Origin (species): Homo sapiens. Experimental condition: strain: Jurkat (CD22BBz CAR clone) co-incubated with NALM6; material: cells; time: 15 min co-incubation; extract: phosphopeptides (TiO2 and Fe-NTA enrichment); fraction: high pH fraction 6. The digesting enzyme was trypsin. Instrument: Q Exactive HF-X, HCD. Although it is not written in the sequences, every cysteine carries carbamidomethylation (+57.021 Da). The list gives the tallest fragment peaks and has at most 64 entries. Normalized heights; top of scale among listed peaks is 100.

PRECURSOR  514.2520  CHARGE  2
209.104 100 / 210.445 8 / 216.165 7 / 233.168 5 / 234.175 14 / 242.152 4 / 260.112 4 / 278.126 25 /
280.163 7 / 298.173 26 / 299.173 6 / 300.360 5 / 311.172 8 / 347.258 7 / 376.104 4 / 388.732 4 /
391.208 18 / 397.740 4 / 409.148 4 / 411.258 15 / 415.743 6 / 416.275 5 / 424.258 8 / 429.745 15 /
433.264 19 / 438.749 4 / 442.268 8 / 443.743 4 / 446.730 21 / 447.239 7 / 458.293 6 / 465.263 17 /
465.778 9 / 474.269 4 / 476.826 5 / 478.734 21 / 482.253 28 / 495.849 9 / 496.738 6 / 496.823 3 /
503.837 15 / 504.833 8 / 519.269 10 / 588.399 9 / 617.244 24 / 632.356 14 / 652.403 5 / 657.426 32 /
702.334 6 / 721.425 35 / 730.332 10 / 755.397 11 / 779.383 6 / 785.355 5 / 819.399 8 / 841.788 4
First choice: AHS(ph)IQIM(ox)K(+4)
Reliability: 0.99
Could also be: -
Modifications: phosphorylation on S3, oxidation on M7 and a SILAC label on K8
Bond coverage: 5 of 7
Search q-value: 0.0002
Protein: Large ribosomal subunit protein eL20 (RPL18A, Q02543)
Residues: 121-128
Peak identities: 298.173 y2; 411.258 y3; 652.403 y5; 819.399 y6; 478.734 y7^2+; 209.104 b2; 376.104 b3; 617.244 b5; 730.332 b6; 234.175 y2-CH4SO; 280.163 y2-H2O; 347.258 y3-CH4SO; 588.399 y5-CH4SO; 721.425 y6-H3PO4; 755.397 y6-CH4SO; 429.745 y7-H3PO4^2+; 278.126 b3-H3PO4; 391.208 b4-H3PO4; 519.269 b5-H3PO4; 632.356 b6-H3PO4; 779.383 b7-H3PO4; 702.334 a6; 465.263 precursor-H3PO4^2+; 482.253 precursor-CH4SO^2+; 242.152 internal IQ; 409.148 internal S(ph)IQ